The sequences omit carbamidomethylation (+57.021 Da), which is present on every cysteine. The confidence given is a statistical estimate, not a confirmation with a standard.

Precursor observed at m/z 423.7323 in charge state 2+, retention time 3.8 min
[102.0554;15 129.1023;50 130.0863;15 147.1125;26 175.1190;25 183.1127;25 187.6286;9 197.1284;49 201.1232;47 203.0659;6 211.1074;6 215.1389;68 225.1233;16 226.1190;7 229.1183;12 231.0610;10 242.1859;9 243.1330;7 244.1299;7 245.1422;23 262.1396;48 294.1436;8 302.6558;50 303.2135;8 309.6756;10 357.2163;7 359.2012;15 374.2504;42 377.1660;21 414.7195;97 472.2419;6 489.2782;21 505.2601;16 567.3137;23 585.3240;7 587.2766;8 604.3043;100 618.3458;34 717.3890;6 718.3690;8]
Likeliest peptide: KIDDLDK, 0.45; KIDDIDK, 0.45
Leucine and isoleucine cannot be told apart here.
What each peak is (best match): {"y1-H2O": 129.1023, "y2": 262.1396, "y1": 147.1125, "b5-H2O": 567.3137, "y1-NH3": 130.0863, "b2": 242.1859, "y6": 718.3690, "b3": 357.2163, "b5": 585.3240, "y2-H2O": 244.1299, "b4": 472.2419}

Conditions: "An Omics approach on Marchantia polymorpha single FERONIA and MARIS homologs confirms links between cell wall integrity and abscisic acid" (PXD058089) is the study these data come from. Sample from Marchantia polymorpha. Sample details: run type: fraction series; material: thallus with rhizoids; pooled conditions: Tak-1, Tak-2, Mpfer-1, Mpmri-1; extract: strong cation exchange fractionation; fraction: SCX fraction 5. Digestion was done with trypsin. The fragmentation method was HCD, and the measurements were made on Q Exactive Plus.